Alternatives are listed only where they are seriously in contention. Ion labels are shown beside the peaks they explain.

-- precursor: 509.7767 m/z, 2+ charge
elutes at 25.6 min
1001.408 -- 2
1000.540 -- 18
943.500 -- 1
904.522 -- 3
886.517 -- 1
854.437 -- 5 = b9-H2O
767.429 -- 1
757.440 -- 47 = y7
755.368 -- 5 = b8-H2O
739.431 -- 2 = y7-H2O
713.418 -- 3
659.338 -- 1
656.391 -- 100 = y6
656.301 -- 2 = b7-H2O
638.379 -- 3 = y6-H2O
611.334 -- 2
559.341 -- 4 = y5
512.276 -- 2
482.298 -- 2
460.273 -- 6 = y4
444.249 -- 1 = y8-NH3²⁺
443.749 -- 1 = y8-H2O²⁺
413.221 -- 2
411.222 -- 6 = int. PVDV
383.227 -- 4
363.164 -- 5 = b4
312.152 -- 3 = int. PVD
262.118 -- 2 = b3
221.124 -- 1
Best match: GGFTPVDVVK
ID confidence: 0.99
Next best: nothing close
Mass error: -10.4 ppm
Explained intensity: 82%
Bonds covered: 4 of 9
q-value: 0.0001
Protein: Mitochondrial phosphate carrier protein (PDIGIT_LOCUS9679, A0A9W4XT27)
Position in protein: 52-61
Residues whose order the peaks leave open: G1-F3, D7-K10

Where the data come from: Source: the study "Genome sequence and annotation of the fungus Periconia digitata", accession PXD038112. The analysed material came from Periconia digitata. Proteins were subjected to digestion with trypsin. The mass spectrometer used for acquisition was timsTOF Pro.